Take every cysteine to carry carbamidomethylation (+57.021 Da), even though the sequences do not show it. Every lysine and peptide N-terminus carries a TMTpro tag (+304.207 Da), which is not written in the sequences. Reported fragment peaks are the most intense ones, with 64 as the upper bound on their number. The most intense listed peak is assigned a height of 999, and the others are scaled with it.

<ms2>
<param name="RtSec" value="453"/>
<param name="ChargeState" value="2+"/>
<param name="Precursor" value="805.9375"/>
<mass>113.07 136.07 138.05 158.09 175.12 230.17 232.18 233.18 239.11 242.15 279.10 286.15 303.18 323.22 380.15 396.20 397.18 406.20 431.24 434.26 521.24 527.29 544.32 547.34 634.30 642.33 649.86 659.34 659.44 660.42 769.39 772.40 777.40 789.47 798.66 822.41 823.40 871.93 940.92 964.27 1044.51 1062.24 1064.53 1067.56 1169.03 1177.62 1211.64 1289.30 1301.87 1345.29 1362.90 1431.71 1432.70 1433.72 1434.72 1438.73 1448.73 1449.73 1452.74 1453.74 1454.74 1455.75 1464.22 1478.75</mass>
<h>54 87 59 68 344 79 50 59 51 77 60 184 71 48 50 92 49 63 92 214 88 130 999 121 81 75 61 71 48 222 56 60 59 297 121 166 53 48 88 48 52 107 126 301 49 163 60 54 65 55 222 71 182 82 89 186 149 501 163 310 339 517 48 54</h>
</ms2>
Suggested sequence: ELLEYDLQQR
Certainty: very high, 99%
Close rivals: none in contention
Modified residues: only the fixed ones
Precursor mass error: -2.0 ppm
Explained intensity: 45%
Precursor neutral mass: 1609.860 Da
Order taken from the database: none
Fragment annotation:
m/z 544.32: y4
m/z 175.12: y1
m/z 1067.56: b6
m/z 789.47: b4
m/z 660.42: b3
m/z 434.26: b1
m/z 286.15: y2-NH3
m/z 822.41: y6
m/z 1177.62: y9
m/z 527.29: y4-NH3
m/z 1064.53: y8
m/z 547.34: b2
m/z 431.24: y3
m/z 136.07: immonium Y
m/z 242.15: internal LQ
m/z 642.33: y5-NH3
m/z 659.34: y5
m/z 303.18: y2
m/z 158.09: y1-NH3
m/z 406.20: internal LEY
m/z 279.10: internal YD

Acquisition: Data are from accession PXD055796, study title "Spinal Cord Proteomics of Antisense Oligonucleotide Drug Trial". Sample species: Homo sapiens. Experimental condition: run type: fraction series; material: spinal cord tissue; extract: high-pH reversed-phase peptide fraction; fraction: 55. The protein sample was treated with trypsin for digestion. The instrument in this experiment was Orbitrap Astral; ions were fragmented by HCD.